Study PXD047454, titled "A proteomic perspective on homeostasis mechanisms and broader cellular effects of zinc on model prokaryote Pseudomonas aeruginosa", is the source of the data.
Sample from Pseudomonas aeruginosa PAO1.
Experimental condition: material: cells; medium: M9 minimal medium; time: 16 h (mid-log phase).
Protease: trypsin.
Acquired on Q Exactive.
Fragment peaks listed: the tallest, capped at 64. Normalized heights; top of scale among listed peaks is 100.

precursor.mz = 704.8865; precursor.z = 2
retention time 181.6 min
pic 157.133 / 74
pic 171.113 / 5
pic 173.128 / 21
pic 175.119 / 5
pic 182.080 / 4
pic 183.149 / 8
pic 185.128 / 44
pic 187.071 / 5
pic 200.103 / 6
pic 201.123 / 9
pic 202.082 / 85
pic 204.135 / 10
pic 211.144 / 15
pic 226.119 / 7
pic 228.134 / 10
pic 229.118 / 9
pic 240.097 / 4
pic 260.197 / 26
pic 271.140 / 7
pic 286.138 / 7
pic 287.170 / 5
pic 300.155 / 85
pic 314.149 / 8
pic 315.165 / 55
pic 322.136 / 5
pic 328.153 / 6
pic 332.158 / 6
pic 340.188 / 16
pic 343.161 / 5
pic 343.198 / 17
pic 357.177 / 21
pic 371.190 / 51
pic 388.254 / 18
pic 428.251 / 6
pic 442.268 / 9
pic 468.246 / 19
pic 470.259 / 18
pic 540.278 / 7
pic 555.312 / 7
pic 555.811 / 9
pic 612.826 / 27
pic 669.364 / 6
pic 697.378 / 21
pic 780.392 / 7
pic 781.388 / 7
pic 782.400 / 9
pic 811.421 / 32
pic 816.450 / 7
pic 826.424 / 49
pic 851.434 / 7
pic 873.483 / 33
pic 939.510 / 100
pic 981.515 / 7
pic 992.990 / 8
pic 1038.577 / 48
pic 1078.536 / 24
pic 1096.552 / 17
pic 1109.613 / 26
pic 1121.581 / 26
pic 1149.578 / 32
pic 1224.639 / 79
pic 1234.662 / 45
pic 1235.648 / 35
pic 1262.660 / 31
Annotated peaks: {"a2": 157.133, "internal-AV": 171.113, "internal-VT-CO": 173.128, "b2": 185.128, "internal-DA": 187.071, "internal-VT": 201.123, "internal-LD": 229.118, "y2": 260.197, "internal-DAV": 286.138, "b3": 300.155, "a4": 343.198, "b4": 371.190, "y4": 388.254, "a5": 442.268, "b5": 470.259, "y11++": 555.312, "y11++ 13C": 555.811, "y12++": 612.826, "y13++": 669.364, "y8": 826.424, "y9": 939.510, "y10": 1038.577, "b11": 1078.536, "y11": 1109.613, "a12": 1121.581, "b12": 1149.578, "y12": 1224.639, "a13": 1234.662, "b13": 1262.660}
Proposed sequence: ALDAVIESVTGALK plus a sodium ion in place of a proton (+21.982 Da), site not determined (90%)
From protein: DNA-binding protein HU-beta (hupB, P05384); Organism: Pseudomonas aeruginosa